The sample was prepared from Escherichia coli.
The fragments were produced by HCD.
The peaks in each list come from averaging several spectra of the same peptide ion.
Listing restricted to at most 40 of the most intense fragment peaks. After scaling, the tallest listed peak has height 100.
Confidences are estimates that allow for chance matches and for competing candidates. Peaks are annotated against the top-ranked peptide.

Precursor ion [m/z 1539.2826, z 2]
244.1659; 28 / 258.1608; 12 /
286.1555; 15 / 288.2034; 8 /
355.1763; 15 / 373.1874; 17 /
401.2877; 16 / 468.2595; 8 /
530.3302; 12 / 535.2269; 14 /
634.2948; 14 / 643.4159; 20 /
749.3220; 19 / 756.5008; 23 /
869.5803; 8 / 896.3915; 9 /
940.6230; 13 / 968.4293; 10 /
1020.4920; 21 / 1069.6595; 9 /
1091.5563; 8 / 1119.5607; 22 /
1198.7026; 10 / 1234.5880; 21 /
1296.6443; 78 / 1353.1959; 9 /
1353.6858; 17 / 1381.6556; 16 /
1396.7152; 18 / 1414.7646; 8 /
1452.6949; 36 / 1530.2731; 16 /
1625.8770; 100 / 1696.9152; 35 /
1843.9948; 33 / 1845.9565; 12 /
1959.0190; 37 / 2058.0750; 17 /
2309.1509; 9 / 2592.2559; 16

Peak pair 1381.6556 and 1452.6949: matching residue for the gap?
The gap comes to 71.0393. The residue that fits is alanine (A), residue mass 71.0371.

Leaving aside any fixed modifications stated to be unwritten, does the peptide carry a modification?
No, none.

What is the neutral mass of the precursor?
3076.551 Da, where the mass equals 2 times (m/z − 1.00728).

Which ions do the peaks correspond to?
258.1608 a2, 286.1555 b2, 288.2034 y2, 355.1763 b3-H2O, 373.1874 b3, 401.2877 y3, 468.2595 b4-H2O, 530.3302 y4, 535.2269 internal PGEGGH, 643.4159 y5, 756.5008 y6, 869.5803 y7, 940.6230 y8, 1020.4920 b10, 1069.6595 y9, 1091.5563 a11, 1119.5607 b11, 1198.7026 y10, 1234.5880 b12, 1296.6443 y24 2+, 1353.1959 y25 2+, 1353.6858 y25 2+ M+1, 1381.6556 b13, 1396.7152 y26 2+, 1452.6949 b14, 1530.2731 parent-H2O 2+, 1625.8770 y14, 1696.9152 y15, 1843.9948 y16, 1959.0190 y17, 2058.0750 y18

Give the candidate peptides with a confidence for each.
WVSLPGEGGHVDFAPNSEEEAIILEILR, probability 0.99

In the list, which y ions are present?
y2, y3, y4, y5, y6, y7, y8, y9, y10, y14, y15, y16, y17, y18, y24, y25 and y26.

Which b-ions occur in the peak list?
b2, b3, b10, b11, b12, b13 and b14.